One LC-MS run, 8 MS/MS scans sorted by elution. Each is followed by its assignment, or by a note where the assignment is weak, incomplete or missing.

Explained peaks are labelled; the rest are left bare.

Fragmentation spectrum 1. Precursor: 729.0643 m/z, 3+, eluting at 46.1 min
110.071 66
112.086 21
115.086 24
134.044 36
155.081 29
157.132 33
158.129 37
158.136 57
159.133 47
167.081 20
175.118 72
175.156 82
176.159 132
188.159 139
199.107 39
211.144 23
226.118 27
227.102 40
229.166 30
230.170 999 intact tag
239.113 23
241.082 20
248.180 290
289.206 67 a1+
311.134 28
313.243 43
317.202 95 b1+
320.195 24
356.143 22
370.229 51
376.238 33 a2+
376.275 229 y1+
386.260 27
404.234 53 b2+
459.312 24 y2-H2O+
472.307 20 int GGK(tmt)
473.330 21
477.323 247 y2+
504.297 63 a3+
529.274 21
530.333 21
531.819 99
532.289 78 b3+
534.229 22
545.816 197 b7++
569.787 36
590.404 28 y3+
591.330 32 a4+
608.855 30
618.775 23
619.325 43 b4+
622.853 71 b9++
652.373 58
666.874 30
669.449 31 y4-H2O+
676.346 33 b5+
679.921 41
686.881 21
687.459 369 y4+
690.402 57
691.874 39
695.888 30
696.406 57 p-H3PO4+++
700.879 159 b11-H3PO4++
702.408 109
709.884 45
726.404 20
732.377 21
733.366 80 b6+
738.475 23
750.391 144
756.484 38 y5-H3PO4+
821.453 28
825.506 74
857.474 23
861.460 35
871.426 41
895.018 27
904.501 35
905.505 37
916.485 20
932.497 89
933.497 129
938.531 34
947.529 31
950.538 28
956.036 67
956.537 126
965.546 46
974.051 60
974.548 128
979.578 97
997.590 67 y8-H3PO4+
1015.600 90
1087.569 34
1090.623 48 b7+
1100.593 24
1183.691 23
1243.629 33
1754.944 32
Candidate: (tmt)-SSQSGGK(tmt)PGSS(ph)PITK(tmt)
Match probability: 0.90
Next best: (tmt)-SSQSGGK(tmt)PGS(ph)SPITK(tmt) (0.10)
The fragments leave the site open.
Mass error: -2.3 ppm; Share of listed intensity explained: 45%; Protein match: Mediator of RNA polymerase II transcription subunit 1 (MED1, Q15648); Protein positions: 1146-1160; Organism: Homo sapiens; Specificity: one end was not made by the enzyme

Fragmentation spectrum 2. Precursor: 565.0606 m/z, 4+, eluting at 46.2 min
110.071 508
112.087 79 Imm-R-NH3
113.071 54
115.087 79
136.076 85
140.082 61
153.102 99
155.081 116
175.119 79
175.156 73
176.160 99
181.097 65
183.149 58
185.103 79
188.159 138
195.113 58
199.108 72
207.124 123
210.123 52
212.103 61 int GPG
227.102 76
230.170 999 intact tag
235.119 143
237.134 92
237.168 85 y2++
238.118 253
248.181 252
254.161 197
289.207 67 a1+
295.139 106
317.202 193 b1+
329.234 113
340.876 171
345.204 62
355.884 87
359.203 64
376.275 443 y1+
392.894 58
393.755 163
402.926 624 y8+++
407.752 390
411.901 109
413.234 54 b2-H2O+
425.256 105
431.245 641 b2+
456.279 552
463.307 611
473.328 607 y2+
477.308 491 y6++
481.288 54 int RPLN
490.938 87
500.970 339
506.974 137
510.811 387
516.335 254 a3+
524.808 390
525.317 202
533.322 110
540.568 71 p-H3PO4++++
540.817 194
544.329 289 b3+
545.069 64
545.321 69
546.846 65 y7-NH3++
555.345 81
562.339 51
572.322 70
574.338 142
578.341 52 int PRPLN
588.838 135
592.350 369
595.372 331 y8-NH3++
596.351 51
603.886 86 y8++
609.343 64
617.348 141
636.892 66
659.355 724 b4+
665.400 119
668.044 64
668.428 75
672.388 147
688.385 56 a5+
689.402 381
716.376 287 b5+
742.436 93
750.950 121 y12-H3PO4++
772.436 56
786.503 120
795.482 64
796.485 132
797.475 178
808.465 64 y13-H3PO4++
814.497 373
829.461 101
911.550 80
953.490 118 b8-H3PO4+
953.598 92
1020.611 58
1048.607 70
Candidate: (tmt)-SNIN(deam)GPGT(ph)PRPLNRPK(tmt)
Match probability: 0.90
Mass error: -0.6 ppm; Share of listed intensity explained: 39%; Protein match: Serine/threonine-protein phosphatase 4 regulatory subunit 2 (PPP4R2, Q9NY27); Protein positions: 166-181; Organism: Homo sapiens

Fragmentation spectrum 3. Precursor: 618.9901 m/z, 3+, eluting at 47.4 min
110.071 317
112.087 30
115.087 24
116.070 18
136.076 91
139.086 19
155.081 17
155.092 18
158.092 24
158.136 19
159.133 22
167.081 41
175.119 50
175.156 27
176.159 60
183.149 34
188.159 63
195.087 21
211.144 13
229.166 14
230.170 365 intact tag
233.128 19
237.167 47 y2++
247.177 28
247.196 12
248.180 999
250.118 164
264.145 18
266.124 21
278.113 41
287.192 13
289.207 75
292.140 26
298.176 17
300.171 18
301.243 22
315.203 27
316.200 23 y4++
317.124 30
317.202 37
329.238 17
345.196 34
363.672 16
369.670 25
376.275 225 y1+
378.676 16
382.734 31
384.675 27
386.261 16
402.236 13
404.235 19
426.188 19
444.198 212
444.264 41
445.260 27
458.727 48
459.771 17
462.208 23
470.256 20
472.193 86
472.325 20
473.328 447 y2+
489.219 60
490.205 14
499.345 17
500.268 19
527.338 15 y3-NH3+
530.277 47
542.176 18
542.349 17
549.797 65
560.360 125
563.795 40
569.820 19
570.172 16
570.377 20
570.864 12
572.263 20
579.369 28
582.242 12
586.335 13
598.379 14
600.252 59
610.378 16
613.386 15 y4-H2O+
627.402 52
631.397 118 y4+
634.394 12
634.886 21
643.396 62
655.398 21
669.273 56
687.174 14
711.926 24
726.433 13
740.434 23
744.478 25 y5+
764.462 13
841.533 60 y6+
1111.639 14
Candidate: (tmt)-C(cam)LNQTS(ph)PISAPK(tmt) picked at isotope +1
Match probability: 0.30
Next best: (tmt)-C(cam)LN(deam)QT(ph)SPISAPK(tmt) (0.05); (tmt)-C(cam)LNQT(ph)SPISAPK(tmt) picked at isotope +1 (0.05); another sequence or form (0.60)

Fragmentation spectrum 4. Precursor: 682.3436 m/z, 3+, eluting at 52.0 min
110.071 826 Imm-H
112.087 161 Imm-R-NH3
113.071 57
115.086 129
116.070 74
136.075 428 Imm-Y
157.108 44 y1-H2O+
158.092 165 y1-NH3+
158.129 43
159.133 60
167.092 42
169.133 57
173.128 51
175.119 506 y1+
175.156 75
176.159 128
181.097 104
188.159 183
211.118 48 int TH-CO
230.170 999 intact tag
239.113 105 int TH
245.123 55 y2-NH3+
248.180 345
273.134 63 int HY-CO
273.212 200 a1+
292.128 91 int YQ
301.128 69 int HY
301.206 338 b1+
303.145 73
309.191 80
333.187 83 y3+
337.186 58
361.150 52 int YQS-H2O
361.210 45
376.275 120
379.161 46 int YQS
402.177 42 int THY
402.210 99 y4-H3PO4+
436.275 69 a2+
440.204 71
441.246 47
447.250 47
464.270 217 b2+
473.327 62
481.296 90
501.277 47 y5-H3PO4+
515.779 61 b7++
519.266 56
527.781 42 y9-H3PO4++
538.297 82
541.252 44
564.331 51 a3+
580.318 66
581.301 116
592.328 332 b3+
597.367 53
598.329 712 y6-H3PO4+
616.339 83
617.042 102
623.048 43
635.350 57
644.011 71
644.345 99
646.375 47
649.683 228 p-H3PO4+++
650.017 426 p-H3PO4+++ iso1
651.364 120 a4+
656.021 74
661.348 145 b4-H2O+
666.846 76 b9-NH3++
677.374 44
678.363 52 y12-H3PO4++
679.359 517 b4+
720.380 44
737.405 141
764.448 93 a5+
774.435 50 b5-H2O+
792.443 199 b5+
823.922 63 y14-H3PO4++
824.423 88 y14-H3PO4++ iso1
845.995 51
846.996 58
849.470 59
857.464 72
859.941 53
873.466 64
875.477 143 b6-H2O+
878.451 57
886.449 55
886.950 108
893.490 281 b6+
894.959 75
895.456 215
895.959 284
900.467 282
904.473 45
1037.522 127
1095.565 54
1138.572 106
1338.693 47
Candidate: (tmt)-AYQSITHYRPVS(ph)ASR
Match probability: 0.99
Mass error: -0.2 ppm; Share of listed intensity explained: 62%; Protein match: Emerin (EMD, P50402); Protein positions: 160-174; Organism: Homo sapiens; Specificity: one end was not made by the enzyme

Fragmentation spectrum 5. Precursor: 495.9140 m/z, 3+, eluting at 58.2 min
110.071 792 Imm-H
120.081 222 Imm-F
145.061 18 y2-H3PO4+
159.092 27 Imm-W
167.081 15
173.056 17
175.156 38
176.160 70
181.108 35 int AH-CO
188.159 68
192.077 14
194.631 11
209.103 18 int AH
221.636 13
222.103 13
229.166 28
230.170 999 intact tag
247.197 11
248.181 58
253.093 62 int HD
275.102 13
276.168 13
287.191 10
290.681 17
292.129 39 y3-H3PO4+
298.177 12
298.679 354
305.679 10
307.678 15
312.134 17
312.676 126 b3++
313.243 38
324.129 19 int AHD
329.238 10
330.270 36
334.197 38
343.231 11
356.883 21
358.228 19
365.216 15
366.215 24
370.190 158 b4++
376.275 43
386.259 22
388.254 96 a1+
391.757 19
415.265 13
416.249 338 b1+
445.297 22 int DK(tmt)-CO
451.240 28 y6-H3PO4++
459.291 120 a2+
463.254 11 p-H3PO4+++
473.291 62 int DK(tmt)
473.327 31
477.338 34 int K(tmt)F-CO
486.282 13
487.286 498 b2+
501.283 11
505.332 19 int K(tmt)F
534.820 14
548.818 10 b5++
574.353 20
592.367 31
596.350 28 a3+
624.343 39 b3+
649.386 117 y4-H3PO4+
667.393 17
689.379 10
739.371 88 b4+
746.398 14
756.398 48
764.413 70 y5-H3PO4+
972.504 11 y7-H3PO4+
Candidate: (tmt)-WAHDK(tmt)FS(ph)G
Match probability: 0.99
Mass error: -1.2 ppm; Share of listed intensity explained: 75%; Protein match: Thyroid hormone receptor-associated protein 3 (THRAP3, Q9Y2W1); Protein positions: 922-929; Organism: Homo sapiens; Specificity: one end was not made by the enzyme

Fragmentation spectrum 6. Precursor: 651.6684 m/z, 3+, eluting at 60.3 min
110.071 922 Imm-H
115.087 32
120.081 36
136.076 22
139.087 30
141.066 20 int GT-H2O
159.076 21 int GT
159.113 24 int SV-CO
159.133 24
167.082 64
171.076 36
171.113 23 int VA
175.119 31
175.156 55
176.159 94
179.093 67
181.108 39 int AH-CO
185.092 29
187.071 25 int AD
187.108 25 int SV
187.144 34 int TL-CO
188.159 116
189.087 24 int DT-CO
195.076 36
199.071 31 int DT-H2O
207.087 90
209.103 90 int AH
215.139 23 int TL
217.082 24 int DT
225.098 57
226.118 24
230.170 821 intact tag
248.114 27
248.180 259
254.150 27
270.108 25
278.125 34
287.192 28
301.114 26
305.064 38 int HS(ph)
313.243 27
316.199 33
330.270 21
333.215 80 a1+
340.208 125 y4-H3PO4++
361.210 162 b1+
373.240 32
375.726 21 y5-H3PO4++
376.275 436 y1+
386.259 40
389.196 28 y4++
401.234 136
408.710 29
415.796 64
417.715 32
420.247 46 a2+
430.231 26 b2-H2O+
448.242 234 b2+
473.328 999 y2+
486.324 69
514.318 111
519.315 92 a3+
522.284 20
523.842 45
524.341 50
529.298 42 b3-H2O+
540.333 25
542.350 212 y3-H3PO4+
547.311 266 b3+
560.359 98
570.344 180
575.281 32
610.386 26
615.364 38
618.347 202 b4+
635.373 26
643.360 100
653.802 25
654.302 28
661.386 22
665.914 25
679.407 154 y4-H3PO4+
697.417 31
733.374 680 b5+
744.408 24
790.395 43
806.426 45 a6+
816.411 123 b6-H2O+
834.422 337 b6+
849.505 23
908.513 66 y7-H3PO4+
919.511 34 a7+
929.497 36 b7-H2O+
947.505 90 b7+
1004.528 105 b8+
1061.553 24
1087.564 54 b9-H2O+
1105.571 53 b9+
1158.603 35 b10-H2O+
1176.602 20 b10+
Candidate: (tmt)-MSVADTLGTAHS(ph)PK(tmt)
Match probability: 0.99
Mass error: -0.5 ppm; Share of listed intensity explained: 72%; Protein match: Probable E3 ubiquitin-protein ligase IRF2BPL (IRF2BPL, Q9H1B7); Protein positions: 628-641; Organism: Homo sapiens; Specificity: one end was not made by the enzyme

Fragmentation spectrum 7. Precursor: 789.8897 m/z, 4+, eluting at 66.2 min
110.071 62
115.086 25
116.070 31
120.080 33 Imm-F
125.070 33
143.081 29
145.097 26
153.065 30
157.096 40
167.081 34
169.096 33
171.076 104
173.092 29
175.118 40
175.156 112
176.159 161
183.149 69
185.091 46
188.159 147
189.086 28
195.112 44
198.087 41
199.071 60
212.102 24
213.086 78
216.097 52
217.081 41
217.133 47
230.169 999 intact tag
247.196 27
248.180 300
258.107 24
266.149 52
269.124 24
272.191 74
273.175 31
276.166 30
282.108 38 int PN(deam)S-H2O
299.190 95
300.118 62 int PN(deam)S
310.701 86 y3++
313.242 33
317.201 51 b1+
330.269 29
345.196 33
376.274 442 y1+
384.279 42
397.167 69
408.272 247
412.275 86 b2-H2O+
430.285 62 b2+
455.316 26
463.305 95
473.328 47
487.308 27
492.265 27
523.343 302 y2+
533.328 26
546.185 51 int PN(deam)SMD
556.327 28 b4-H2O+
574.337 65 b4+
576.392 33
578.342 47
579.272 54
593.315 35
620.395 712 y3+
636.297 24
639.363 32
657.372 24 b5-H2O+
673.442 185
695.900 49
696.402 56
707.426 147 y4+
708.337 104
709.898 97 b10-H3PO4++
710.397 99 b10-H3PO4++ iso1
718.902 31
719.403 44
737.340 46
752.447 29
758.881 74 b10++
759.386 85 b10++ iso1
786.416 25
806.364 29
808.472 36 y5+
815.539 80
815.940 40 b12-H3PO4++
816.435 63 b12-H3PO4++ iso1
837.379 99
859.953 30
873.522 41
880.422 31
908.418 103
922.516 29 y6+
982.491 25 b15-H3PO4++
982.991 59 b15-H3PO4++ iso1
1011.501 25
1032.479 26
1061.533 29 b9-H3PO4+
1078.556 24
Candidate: (tmt)-SISGTS(ph)TSEK(tmt)PN(deam)SMDTANTSPFK(tmt) picked at isotope +1
Match probability: 0.45
Next best: (tmt)-SIS(ph)GTSTSEK(tmt)PNSMDTANTSPFK(tmt) picked at isotope +2 (0.10); (tmt)-SISGTS(ph)TSEK(tmt)PNSMDTANTSPFK(tmt) picked at isotope +2 (0.10); (tmt)-S(ph)ISGTSTSEK(tmt)PNSMDTANTSPFK(tmt) picked at isotope +2 (0.05); another sequence or form (0.30)

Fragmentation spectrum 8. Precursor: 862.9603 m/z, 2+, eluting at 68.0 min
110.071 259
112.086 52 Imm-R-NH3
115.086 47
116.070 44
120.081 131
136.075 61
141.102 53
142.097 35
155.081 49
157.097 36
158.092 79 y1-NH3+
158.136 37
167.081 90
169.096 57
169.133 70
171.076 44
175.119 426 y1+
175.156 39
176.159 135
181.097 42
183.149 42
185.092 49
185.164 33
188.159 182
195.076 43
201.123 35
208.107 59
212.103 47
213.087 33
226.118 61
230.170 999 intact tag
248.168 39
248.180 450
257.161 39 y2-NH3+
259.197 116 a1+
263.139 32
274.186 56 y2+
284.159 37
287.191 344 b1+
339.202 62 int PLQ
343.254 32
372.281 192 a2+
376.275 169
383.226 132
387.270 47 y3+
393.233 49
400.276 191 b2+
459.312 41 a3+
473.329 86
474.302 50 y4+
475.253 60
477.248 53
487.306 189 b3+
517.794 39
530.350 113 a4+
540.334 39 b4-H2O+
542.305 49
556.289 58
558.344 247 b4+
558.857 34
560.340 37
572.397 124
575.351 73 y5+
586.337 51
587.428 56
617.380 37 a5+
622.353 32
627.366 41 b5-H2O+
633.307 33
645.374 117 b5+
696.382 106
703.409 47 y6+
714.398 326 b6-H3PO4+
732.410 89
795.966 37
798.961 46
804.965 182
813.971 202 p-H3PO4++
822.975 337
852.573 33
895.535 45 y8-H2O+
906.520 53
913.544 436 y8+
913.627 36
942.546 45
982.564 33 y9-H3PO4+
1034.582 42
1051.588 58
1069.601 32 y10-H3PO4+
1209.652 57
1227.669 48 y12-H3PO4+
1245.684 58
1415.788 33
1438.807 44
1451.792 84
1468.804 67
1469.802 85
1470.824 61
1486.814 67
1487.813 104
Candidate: (tmt)-GISASS(ph)PLQTSLVR
Match probability: 0.98
Mass error: -0.7 ppm; Share of listed intensity explained: 48%; Protein match: Chromatin-remodeling ATPase INO80 (INO80, Q9ULG1); Protein positions: 1485-1498; Organism: Homo sapiens

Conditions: Material from Homo sapiens was analysed. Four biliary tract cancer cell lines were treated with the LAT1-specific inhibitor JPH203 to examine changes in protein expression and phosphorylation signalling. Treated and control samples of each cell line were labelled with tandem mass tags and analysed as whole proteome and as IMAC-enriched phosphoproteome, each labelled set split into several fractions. The sample: strain: KKU-213; material: biliary tract cancer cells; extract: IMAC phosphopeptide enrichment. The peptides result from digestion with trypsin. Spectrometer: Q Exactive.